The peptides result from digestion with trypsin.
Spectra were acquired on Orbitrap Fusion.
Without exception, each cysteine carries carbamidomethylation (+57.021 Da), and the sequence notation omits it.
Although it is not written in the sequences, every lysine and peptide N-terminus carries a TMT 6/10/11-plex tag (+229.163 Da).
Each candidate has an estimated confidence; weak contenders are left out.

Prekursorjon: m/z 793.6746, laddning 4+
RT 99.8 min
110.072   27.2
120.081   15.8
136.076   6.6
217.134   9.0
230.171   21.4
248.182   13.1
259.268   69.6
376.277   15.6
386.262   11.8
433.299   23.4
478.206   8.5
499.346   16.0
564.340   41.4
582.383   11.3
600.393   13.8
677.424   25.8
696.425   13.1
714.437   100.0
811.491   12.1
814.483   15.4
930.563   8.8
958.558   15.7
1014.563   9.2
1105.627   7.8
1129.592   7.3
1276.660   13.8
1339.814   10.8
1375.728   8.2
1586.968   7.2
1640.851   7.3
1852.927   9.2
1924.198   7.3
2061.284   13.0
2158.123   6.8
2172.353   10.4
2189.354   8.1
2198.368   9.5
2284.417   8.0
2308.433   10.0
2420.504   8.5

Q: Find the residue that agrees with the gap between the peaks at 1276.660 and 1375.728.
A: Gap 99.068: valine (V), residue mass 99.068.

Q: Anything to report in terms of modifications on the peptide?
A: No, there is none to report.

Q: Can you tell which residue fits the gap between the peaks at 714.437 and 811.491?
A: Measured gap 97.054 versus residue mass 97.053: a match to proline (P).

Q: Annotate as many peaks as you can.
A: 376.28 (y_1+ +K), 433.30 (y_2+ +G), 564.34 (y_3+ +M), 677.42 (y_4+ +L), 814.48 (y_5+ +H), 1014.56 (y_7+ +AE), 1129.59 (y_8+ +D), 1276.66 (y_9+ +F), 1375.73 (y_10+ +V), 1640.85 (y_12+ +HQ), 1852.93 (y_14+ +PD), 386.26 (b_2+ +GV), 499.35 (b_3+ +I), 600.39 (b_4+ +T), 714.44 (b_5+ +N), 811.49 (b_6+ +P), 958.56 (b_7+ +F), 1105.63 (b_8+ +F), 2158.12 (b_17+), 582.38 (b_4-H2O+), 696.43 (b_5-H2O+), 930.56 (a_7+), 478.21 (internal PDHQ), 110.07 (imm H), 120.08 (imm F), 230.17 (whole tag)

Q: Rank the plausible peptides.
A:
  GVITNPFFLTPDHQVFDAEHLMGK, probability 99%

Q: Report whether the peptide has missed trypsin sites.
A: Zero.